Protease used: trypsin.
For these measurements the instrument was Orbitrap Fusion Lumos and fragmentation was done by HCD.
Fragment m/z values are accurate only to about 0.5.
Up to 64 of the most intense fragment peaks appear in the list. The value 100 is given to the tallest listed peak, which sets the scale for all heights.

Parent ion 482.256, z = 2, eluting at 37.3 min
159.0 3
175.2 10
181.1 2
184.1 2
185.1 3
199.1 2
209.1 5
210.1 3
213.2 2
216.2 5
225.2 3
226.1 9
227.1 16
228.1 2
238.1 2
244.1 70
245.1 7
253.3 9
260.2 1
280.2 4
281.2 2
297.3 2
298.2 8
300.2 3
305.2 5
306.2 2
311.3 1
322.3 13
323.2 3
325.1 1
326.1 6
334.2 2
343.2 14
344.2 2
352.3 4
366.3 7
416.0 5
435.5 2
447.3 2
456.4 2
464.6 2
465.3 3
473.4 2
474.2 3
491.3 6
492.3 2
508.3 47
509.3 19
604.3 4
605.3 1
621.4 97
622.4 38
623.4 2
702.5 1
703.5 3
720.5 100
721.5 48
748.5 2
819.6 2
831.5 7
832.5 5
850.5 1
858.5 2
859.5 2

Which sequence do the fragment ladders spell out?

The precursor has m/z 482.256 and charge 2+, which gives a neutral mass of 962.497 Da.

The y ladder begins at 19.018 (water plus a proton) and is read from the C-terminus:
y1 175.2: +156.2 = R
y2 322.3: +147.1 = F
y3 508.3: +186.0 = W
y4 621.4: +113.1 = L/I
y5 720.5: +99.1 = V
What remains between the final y ion and the whole peptide (MH+)? 243.0 = possibly D + K/Q, or E + N, or G + W, or R + S (order not shown)

Reading the b ions from the N-terminus, with a proton (1.007) as the start:
b2 244.1: +243.1 = possibly D + K/Q, or E + N, or G + W, or R + S (order not shown)
b3 343.2: +99.1 = V

These steps get as far as (243.1 Da)VLWFR, leaving the gaps open. L is written for L/I.

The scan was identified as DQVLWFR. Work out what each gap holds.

The gap of 243.1 is DQ, calculated 243.086.
Total: 962.497 Da calculated, 962.497 Da from the precursor.

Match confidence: very high
Fragment annotation:
m/z 720.5: y(5)
m/z 621.4: y(4)
m/z 244.1: b(2)
m/z 721.5: y(5)+i
m/z 508.3: y(3)
m/z 622.4: y(4)+i
m/z 509.3: y(3)+i
m/z 227.1: b(2)-NH3
m/z 343.2: b(3)
m/z 322.3: y(2)
m/z 175.2: y(1)
m/z 226.1: b(2)-H2O
m/z 831.5: y(6)-NH3
m/z 326.1: b(3)-NH3
m/z 491.3: y(3)-NH3
m/z 305.2: y(2)-NH3
m/z 832.5: y(6)-NH3+i
m/z 216.2: a(2)
m/z 604.3: y(4)-NH3
m/z 703.5: y(5)-NH3
m/z 159.0: imm. W
m/z 492.3: y(3)-NH3+i
m/z 605.3: y(4)-NH3+i